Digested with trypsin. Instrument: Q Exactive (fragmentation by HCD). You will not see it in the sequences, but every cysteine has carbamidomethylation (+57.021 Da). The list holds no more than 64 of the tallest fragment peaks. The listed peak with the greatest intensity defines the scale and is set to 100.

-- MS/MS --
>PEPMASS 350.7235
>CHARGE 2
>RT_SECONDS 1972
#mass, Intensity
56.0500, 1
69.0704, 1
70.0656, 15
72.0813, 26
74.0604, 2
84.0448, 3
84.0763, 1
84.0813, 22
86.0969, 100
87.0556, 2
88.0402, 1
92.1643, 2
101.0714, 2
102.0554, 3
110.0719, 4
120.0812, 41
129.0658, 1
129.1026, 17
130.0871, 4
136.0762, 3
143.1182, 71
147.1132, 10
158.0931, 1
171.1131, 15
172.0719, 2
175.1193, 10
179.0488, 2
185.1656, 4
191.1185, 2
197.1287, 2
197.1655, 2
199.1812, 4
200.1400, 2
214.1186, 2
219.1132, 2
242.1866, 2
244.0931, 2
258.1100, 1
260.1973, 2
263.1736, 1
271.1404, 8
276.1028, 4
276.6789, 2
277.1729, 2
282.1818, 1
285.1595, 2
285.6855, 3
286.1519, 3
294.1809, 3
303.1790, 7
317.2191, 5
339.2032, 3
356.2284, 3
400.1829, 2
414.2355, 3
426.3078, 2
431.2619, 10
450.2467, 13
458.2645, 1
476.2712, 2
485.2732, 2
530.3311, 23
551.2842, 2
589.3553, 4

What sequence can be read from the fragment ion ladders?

The 2+ precursor ion, m/z 350.7235, has neutral mass 699.432 Da.

Here is the y series, read from the C-terminus and starting from water plus a proton (19.018):
y1 147.1132: +128.0954 = K
y2 260.1973: +113.0841 = L/I
y3 317.2191: +57.0218 = G
y4 431.2619: +114.0428 = N
y5 530.3311: +99.0692 = V
Last y ion to whole peptide (MH+): 170.11 = a gap consistent with A + V, or G + L/I

That gives <gap 170.11>VNGLK; these steps do not settle the rest. Each L may be isoleucine.

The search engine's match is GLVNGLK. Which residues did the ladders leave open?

170.11: GL, 170.106 by calculation
Its calculated mass is 699.428 Da, and the precursor gives 699.432.

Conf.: 98%
Annotated peaks: 72.0813 = V immonium | 84.0813 = K-NH3 immonium | 86.0969 = L/I immonium | 87.0556 = N immonium | 129.1026 = y1-H2O | 130.0871 = y1-NH3 | 143.1182 = a2 | 147.1132 = y1 | 171.1131 = b2 | 172.0719 = int NG | 214.1186 = int VN | 242.1866 = a3 | 260.1973 = y2 | 271.1404 = int VNG | 317.2191 = y3 | 414.2355 = y4-NH3 | 431.2619 = y4 | 530.3311 = y5